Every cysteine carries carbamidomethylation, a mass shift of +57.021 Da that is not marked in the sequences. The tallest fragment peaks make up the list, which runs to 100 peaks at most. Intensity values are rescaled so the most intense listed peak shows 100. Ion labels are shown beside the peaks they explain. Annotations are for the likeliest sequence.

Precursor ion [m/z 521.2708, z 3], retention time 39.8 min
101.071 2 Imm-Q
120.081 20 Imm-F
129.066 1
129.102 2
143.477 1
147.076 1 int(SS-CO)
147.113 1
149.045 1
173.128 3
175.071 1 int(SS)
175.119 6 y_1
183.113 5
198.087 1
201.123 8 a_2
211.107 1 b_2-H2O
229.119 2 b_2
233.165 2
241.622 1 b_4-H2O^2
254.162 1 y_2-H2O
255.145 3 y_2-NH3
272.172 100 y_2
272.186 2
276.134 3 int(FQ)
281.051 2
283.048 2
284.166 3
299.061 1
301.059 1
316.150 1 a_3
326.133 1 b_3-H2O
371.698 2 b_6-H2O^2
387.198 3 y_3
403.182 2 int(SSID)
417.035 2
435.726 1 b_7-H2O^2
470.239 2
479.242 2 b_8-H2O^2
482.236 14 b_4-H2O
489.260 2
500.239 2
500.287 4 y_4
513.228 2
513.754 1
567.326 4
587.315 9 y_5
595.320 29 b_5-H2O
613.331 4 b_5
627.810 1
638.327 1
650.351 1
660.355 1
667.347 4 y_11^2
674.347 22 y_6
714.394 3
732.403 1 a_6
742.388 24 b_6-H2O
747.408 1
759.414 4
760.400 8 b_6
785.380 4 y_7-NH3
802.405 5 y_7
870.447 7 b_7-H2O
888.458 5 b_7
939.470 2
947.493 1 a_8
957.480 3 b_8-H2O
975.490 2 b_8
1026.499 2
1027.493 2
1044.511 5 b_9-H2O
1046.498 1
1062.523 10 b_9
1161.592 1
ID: EVDRIFQSSIDPR
P(correct): 99%
PTMs: none; Theoretical neutral mass: 1560.7896 Da; Precursor mass error: +0.6 ppm; Measured neutral mass: 1560.791 Da; Order not shown by the fragments: E1-V2, D3-I5

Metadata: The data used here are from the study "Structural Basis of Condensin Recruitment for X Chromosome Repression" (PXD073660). Sample origin: Caenorhabditis elegans. Sample conditions: treatment: BS3 cross-linking; dose: 0.5 mM BS3; extract: in-gel trypsin digest of cross-linked bands. The peptides result from digestion with trypsin. Instrument used: Orbitrap Ascend.